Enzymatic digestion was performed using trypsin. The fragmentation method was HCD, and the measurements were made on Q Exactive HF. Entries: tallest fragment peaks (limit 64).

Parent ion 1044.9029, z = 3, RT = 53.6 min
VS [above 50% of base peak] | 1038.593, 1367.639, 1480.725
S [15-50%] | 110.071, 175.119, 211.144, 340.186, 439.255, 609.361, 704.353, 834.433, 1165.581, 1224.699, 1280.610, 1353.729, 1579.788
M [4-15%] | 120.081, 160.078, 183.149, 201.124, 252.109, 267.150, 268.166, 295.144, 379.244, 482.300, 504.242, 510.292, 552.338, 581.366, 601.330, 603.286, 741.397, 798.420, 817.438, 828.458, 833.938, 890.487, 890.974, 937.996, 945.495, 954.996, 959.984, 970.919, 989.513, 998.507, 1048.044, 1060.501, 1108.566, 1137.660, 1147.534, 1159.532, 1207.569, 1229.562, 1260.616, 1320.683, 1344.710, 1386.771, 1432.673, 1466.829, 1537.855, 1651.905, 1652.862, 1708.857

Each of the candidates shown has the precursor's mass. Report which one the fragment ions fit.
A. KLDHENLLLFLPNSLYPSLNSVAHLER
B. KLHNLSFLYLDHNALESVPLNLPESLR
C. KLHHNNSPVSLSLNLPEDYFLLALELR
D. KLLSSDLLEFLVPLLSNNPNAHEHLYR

Pick B, KLHNLSFLYLDHNALESVPLNLPESLR. The b and y ions that match come to 2 for A, 20 for B, 4 for C and 1 for D.

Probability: 99%
Labelled peaks: imm. H (110.071), imm. F (120.081), y1 (175.119), int. LPE (340.186), b3 (379.244), y5 (601.330), b12++ (741.397), b13++ (798.420), y15-H2O++ (817.438), y7 (828.458), b14++ (833.938), b14++ 13C (834.433), b15++ (890.487), b16++ (954.996), b17-H2O++ (989.513), b17++ (998.507), y9 (1038.593), b18++ (1048.044), y10 (1137.660), y11 (1224.699), y23++ (1320.683), b11 (1344.710), y12 (1353.729), y13 (1466.829), y14 (1537.855), y15 (1651.905)